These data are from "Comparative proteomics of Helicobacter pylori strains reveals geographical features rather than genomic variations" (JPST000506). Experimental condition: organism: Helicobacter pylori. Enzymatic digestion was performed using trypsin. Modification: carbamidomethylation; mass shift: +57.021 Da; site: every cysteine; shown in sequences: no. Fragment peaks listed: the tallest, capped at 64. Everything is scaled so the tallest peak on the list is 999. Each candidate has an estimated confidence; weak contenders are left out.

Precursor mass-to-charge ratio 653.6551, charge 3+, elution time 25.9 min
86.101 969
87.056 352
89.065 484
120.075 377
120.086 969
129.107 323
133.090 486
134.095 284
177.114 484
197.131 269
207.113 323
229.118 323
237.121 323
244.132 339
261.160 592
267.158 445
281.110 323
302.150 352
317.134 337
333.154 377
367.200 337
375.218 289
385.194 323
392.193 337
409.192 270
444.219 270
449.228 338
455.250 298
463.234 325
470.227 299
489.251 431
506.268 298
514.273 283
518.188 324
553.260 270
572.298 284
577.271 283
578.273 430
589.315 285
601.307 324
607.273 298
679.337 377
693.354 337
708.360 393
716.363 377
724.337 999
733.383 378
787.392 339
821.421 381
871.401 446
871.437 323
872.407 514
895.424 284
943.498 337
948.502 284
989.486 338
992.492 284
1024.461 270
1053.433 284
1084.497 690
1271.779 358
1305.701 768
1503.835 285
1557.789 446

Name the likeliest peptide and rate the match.
QLTYLNAANVFFNAMNK (99%)

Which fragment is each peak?
724.337: y6+, 1084.497: y9+, 261.160: y2+, 871.401: y7+, 578.273: y10++, 733.383: b6+, 333.154: internal FNA, 716.363: b6-NH3+, 87.056: imm(N), 244.132: y2-NH3+, 787.392: b7-NH3+, 989.486: b9+, 392.193: y3+, 463.234: y4+, 506.268: b4+, 577.271: y5+